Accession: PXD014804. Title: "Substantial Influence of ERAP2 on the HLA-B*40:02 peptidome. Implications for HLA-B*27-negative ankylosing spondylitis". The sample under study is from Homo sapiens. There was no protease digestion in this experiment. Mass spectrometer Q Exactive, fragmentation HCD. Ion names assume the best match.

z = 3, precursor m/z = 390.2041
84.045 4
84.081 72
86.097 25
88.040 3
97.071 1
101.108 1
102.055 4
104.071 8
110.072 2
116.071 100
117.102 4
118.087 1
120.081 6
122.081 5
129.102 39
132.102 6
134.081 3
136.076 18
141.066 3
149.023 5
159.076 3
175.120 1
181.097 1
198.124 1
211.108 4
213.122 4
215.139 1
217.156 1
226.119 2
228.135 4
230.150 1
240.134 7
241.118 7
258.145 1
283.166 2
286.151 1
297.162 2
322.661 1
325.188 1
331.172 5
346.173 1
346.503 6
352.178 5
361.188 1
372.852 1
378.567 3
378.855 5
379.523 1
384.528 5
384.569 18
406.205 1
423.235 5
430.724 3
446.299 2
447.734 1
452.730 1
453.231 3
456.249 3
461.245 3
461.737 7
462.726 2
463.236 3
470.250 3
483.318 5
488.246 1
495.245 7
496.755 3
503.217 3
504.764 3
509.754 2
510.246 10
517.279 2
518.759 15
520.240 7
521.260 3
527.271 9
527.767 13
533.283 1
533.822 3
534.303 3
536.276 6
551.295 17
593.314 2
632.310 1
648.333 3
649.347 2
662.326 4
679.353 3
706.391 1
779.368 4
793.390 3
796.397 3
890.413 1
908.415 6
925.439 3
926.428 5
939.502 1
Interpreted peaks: y1 (116.071) | y5²⁺ (325.188) | b2 (258.145) | b4 (520.240) | b5 (648.333) | b7 (939.502) | b7²⁺ (470.250) | b8²⁺ (527.271) | b2-H2O (240.134) | b2-NH3 (241.118) | b4-NH3 (503.217) | b7-H2O²⁺ (461.245) | b7-NH3²⁺ (461.737) | b8-NH3²⁺ (518.759) | a1 (101.108) | a2 (230.150) | precursor-NH3³⁺ (384.528) | internal KYN (406.205) | internal KKYN (534.303) | Imm-E-H2O (84.045) | Imm-K-NH3 (84.081) | Imm-D (88.040) | Imm-E (102.055) | Imm-F (120.081) | Imm-Y (136.076)
Peptide matches: {"KEFDKKYNP": 0.95}
Modified residues: none
Formula: C54H81N13O16
Monoisotopic mass: 1167.5924 Da
Error: -1.7 ppm
Intensity explained: 47%
Backbone bonds with an ion: 5 of 8
Precursor neutral mass: 1167.590 Da
Order taken from the database: K1-E2, F3-D4, K6-Y7